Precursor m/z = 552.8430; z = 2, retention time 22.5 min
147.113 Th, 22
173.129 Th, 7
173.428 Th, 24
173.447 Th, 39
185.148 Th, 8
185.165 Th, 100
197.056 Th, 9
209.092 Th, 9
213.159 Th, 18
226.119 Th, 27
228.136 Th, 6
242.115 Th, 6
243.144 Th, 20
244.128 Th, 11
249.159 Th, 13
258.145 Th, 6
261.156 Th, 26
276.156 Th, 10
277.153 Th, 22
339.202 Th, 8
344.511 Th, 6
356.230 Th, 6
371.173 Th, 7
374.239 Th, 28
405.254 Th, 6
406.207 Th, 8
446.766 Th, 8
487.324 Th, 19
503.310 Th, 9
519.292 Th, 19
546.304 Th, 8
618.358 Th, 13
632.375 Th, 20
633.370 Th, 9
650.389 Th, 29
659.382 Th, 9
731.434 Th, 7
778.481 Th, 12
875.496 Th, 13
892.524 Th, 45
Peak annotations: 147.11 y(1), 185.17 a(2), 213.16 b(2), 228.14 IN internal, 243.14 y(2)-H2O, 244.13 y(2)-NH3, 249.16 YI-CO internal, 261.16 y(2), 277.15 YI internal, 356.23 y(3)-H2O, 374.24 y(3), 406.21 NKY internal, 446.77 y(7)++, 487.32 y(4), 503.31 y(8)++, 519.29 INKY internal, 618.36 b(5), 650.39 y(5), 778.48 y(6), 875.50 y(7)-NH3, 892.52 y(7)
Best candidate: VINKYILNK 0.99
Modifications: none | Elemental formula: C52H89N13O13 | Monoisotopic mass: 1103.6703 Da | Precursor mass error: +1.1 ppm | Matched intensity: 67% | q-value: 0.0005 | Source protein: Hydrolase, HAD superfamily, subfamily IIB (CD630_23590, Q185N0) | Taxon: Clostridioides difficile | Observed mass: 1103.671 Da | Order taken from the database: none

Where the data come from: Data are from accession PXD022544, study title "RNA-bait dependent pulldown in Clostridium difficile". Sample from Clostridioides difficile 630. Sample conditions: strain: 630; material: cell lysate; extract: RNA-bait pull-down eluate (streptavidin beads). Digestion: trypsin. For these measurements the instrument was Orbitrap Fusion and fragmentation was done by HCD.